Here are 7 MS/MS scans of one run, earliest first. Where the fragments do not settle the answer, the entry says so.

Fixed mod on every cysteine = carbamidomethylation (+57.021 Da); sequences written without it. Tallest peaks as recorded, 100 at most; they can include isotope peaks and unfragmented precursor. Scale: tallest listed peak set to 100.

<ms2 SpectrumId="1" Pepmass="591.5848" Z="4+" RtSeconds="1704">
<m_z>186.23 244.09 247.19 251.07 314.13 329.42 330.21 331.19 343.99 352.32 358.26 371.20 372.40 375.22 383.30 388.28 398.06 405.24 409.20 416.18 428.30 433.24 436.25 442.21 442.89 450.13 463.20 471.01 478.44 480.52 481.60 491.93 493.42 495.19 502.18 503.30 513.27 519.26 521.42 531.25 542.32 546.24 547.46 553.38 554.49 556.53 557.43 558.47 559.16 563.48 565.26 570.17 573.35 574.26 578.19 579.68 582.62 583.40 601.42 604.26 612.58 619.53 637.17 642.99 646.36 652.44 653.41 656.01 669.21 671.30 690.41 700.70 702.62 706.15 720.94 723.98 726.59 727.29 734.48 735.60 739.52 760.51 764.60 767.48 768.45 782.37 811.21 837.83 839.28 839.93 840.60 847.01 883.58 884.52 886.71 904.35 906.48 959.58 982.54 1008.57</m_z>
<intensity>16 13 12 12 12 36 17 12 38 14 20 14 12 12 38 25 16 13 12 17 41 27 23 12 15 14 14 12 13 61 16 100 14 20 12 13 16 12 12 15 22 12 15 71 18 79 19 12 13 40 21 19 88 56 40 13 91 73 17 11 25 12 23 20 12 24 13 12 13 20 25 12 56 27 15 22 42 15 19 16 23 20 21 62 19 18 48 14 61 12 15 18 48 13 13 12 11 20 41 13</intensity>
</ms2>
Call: GKLHHIGSEPVRVPLADQGPVR selected as M+1
Match probability: 0.99
Calculated monoisotopic mass: 2361.3029 Da; Measured neutral mass: 2362.310 Da (M+1 peak)
Identified fragments: 573.35 (b5); 556.53 (y5); 480.52 (b9++); 839.28 (y16++); 702.62 (y13++); 811.21 (b15++); 726.59 (y20+++); 428.30 (y4); 578.19 (b11++); 343.99 (b6++); 706.15 (b13++); 436.25 (b4); 671.30 (y6); 959.58 (b9); 557.43 (y5 isotope); 186.23 (b2 or y3++); 371.20 (y3); 904.35 (b17++)

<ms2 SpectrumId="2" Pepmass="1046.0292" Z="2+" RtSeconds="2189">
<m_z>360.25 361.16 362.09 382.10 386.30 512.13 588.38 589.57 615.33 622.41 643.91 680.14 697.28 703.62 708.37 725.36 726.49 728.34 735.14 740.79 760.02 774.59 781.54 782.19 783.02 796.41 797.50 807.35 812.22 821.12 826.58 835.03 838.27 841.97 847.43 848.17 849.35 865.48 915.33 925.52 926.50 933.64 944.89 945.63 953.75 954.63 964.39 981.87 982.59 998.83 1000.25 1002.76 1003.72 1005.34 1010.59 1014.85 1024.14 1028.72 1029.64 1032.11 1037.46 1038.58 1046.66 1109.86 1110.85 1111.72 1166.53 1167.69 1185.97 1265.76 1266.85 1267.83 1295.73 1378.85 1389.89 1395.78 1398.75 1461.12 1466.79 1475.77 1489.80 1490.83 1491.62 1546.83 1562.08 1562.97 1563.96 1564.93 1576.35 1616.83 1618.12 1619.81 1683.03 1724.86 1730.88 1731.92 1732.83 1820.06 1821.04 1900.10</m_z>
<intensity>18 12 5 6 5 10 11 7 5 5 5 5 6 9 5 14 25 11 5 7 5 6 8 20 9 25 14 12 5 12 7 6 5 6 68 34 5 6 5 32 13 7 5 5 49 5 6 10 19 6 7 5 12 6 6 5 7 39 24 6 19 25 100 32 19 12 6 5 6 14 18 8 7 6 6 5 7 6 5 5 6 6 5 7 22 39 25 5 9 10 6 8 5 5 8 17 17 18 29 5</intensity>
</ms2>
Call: ANPDMPAQ[Deamidated]GVAIEAHLDKGR
Match probability: 0.90
Calculated monoisotopic mass: 2090.0215 Da; Measured neutral mass: 2090.044 Da
Identified fragments: 847.43 (y16++); 953.75 (y18++); 1562.97 (y15); 925.52 (y8); 1109.86 (y10); 1563.96 (y15 isotope); 1038.58 (y9); 796.41 (y7); 782.19 (y15++); 982.59 (b10); 1110.85 (y10 isotope); 360.25 (y3); 1732.83 (b17 isotope); 1731.92 (b17); 797.50 (y7 isotope); 725.36 (y6); 1265.76 (y12); 926.50 (y8 isotope); 588.38 (y5); 512.13 (b5-NH3); 1616.83 (b16); 1295.73 (b13); 826.58 (b8); 964.39 (b10-H2O); 865.48 (b9-H2O); 1010.59 (y19++); 1166.53 (b12); 697.28 (b7); 680.14 (b7-NH3); 708.37 (y6-NH3); 1900.10 (b19-NH3); 1475.77 (a15)

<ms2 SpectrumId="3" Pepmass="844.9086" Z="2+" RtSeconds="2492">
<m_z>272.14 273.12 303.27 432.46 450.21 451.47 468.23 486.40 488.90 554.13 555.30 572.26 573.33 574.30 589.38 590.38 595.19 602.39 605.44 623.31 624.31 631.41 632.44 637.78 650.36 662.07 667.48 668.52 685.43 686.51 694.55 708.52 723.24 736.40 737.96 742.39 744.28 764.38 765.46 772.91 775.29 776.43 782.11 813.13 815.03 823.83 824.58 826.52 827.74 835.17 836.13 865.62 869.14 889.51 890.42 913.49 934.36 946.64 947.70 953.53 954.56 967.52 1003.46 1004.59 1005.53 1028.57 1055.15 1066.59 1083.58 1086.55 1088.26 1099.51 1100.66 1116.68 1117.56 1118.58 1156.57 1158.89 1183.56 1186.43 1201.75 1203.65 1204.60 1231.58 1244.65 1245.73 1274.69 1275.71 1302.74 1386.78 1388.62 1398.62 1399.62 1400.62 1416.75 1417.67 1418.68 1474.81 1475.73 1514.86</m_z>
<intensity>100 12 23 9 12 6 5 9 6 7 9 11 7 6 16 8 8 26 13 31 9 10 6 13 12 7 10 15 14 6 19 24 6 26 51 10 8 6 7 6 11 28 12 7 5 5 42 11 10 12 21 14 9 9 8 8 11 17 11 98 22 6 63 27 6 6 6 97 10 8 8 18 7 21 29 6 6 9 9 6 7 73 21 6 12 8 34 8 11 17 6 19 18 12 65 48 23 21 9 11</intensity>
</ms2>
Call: LSNEQLGGNWTTDPR selected as M+1
Match probability: 0.99
Calculated monoisotopic mass: 1686.7962 Da; Measured neutral mass: 1687.803 Da (M+1 peak)
Identified fragments: 272.14 (y2); 1416.75 (b13); 1003.46 (y9); 1417.67 (b13 isotope); 1004.59 (y9 isotope); 1116.68 (y10); 1398.62 (b13-H2O); 1099.51 (b10); 946.64 (y8); 589.38 (y5); 668.52 (b6-NH3); 685.43 (b6); 1244.65 (y11); 572.26 (b5); 947.70 (y8 isotope); 775.29 (y6); 667.48 (b6-H2O); 742.39 (b7); 555.30 (b5-NH3); 1183.56 (b11-NH3); 889.51 (y7); 913.49 (b9); 590.38 (y5 isotope); 1245.73 (y11 isotope); 1100.66 (b10 isotope); 554.13 (b5-H2O); 686.51 (b6 isotope); 1388.62 (a13)

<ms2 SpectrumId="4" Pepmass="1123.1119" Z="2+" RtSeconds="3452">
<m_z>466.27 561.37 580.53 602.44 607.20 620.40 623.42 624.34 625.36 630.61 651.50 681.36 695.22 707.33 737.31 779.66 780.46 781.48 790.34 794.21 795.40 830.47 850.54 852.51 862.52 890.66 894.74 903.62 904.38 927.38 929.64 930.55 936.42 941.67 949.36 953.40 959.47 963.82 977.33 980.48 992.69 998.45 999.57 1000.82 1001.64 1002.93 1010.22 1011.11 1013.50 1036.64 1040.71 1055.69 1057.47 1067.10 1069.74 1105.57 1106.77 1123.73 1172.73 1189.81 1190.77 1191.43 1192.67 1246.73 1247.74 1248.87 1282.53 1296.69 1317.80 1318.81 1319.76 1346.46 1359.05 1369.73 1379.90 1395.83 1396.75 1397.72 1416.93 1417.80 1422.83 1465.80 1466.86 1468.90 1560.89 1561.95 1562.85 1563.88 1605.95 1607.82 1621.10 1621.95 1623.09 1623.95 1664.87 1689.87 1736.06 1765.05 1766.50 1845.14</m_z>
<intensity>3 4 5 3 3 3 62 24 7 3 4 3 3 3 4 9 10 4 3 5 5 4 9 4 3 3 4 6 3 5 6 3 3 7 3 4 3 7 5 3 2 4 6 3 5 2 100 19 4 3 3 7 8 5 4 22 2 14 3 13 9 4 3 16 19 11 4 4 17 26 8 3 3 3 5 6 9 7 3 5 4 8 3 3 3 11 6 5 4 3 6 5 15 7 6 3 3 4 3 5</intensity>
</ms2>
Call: IIPGVTSCVAGPELAGVPLTHR selected as M+1
Match probability: 0.90
Calculated monoisotopic mass: 2243.2096 Da; Measured neutral mass: 2244.209 Da (M+1 peak)
Identified fragments: 623.42 (y5); 624.34 (y5 isotope); 1317.80 (y13); 1246.73 (y12); 1189.81 (y11); 850.54 (y8); 1190.77 (y11 isotope); 779.66 (y7); 1465.80 (b15); 1055.69 (b11); 1621.95 (b17); 1765.05 (y17); 1172.73 (y11-NH3); 1466.86 (b15 isotope); 1416.93 (y14)

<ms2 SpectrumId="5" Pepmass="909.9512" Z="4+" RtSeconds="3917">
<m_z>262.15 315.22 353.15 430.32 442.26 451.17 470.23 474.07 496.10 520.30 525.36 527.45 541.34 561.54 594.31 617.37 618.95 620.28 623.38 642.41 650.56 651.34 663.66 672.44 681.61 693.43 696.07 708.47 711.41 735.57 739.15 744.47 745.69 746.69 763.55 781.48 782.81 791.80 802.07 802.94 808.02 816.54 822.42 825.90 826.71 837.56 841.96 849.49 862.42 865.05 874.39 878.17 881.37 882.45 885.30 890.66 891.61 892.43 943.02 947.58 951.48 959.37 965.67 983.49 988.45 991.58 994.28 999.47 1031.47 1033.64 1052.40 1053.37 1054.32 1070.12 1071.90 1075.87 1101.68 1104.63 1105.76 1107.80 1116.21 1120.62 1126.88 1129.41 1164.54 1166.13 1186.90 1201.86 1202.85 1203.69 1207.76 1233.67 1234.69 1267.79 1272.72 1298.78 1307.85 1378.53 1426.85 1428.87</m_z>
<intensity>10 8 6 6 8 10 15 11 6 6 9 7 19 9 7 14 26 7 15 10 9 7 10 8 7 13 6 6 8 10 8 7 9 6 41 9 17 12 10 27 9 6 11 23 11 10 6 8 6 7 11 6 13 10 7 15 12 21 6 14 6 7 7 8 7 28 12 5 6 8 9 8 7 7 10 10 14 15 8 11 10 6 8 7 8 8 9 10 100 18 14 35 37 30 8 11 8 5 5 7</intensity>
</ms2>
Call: KLAEVTGYEIEPADDLIESSSDN[Deamidated]GAYITVHSAIK
Match probability: 0.80
Next best: something else - 0.20
Measured neutral mass: 3635.776 Da
Identified fragments: 1202.85 (y23++); 1233.67 (b11); 991.58 (b9); 825.90 (y16++); 541.34 (b5); 890.66 (y17++); 1104.63 (b10); 617.37 (b11++); 994.28 (b18++); 642.41 (b6); 739.15 (y14++); 442.26 (b4); 1105.76 (b10 isotope); 1031.47 (y9); 862.42 (b8); 816.54 (b15++)

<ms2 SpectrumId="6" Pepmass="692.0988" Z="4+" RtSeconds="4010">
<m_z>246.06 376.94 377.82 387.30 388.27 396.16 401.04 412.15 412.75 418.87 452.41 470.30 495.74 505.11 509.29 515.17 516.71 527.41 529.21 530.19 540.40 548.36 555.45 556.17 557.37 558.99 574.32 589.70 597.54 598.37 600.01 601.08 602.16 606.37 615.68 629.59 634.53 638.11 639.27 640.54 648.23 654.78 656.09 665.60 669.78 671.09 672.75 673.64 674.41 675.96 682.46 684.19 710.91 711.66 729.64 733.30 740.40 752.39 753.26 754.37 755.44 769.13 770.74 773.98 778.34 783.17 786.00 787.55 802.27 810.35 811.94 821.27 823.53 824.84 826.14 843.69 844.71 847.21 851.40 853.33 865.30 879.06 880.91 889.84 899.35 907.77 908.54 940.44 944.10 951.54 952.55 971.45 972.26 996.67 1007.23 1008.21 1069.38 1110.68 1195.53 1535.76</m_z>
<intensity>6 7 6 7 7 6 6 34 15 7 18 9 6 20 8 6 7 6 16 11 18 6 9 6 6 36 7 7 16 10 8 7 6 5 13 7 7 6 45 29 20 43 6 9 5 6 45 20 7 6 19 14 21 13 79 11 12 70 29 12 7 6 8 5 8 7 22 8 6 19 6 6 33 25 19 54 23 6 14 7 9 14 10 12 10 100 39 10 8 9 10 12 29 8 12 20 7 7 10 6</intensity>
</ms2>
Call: HSWDLLAQGADILDIGGESTRPGAER selected as M+1
Match probability: 0.99
Calculated monoisotopic mass: 2763.3576 Da; Species: Cutibacterium granulosum; Measured neutral mass: 2764.366 Da (M+1 peak)
Identified fragments: 907.77 (y18++); 729.64 (y14++); 752.39 (b6); 843.69 (y16++); 672.75 (y13++); 639.27 (b5); 654.78 (b12++); 558.99 (y11++); 412.15 (b7++); 823.53 (b7); 753.26 (b6 isotope); 824.84 (b15++); 786.00 (y15++); 710.91 (b13++); 505.11 (b9++); 648.23 (y19+++); 540.40 (b10++); 529.21 (y5); 879.06 (y17++); 1007.23 (y20++); 971.45 (y19++); 1195.53 (b23++); 951.54 (b8); 853.33 (b16++); 1535.76 (b14)

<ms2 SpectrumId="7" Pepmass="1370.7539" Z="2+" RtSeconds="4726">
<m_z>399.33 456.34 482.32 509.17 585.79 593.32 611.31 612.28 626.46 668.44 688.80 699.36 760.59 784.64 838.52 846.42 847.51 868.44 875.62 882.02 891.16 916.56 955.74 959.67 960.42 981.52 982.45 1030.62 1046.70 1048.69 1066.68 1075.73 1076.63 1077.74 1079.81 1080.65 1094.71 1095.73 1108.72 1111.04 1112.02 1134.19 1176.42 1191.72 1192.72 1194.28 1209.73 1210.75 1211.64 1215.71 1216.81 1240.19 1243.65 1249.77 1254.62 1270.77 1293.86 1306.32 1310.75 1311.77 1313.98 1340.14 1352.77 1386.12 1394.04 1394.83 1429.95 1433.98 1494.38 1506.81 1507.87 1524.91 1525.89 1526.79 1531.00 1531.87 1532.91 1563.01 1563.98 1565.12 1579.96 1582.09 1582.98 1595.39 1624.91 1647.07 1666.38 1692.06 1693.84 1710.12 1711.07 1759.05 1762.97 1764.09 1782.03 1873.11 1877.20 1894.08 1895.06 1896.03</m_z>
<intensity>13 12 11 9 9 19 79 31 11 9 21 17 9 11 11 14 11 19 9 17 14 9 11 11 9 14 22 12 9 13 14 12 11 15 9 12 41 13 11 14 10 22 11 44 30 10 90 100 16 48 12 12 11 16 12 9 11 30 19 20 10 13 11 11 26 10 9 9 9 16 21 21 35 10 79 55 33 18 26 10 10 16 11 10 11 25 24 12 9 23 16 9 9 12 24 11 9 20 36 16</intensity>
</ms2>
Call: ELRPDGSILLDTTLGQAIFNEVLPK selected as M+1
Match probability: 0.85
Next best: ELRPDGSILLDTTLGQ[Deamidated]AIFNEVLPK - 0.10
Deamidation and a 13C precursor both add about 1 Da.
Calculated monoisotopic mass: 2738.4854 Da; Species: Cutibacterium granulosum; Measured neutral mass: 2739.493 Da (M+1 peak)
Identified fragments under the best match: 1209.73 (b11); 611.31 (b5); 1531.00 (y14); 1531.87 (y14 isotope); 1215.71 (y11); 1191.72 (b11-H2O); 1094.71 (b10); 612.28 (b5 isotope); 1192.72 (b11-H2O isotope); 1563.98 (b15-H2O); 1710.12 (b16); 1524.91 (b14); 1507.87 (b14-NH3); 1311.77 (y12-NH3); 1894.08 (b18); 1310.75 (b12); 868.44 (b8); 593.32 (b5-H2O); 699.36 (y6); 1711.07 (b16 isotope); 1506.81 (b14-H2O); 1077.74 (b10-NH3); 846.42 (y7); 981.52 (b9); 1066.68 (a10); 399.33 (b3); 1095.73 (b10 isotope); 1216.81 (y11 isotope); 1692.06 (b16-H2O); 456.34 (y4); 1030.62 (y9); 959.67 (y8); 1565.12 (b15-H2O isotope); 1429.95 (y13); 1762.97 (b17-H2O); 668.44 (b6); 1759.05 (y16)

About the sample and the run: Material from Cutibacterium granulosum DSM 20700 was analysed. Proteolysis: trypsin. Data were collected with CID fragmentation on Orbitrap Fusion Lumos. The fragment scans are low resolution (about ±0.5 m/z).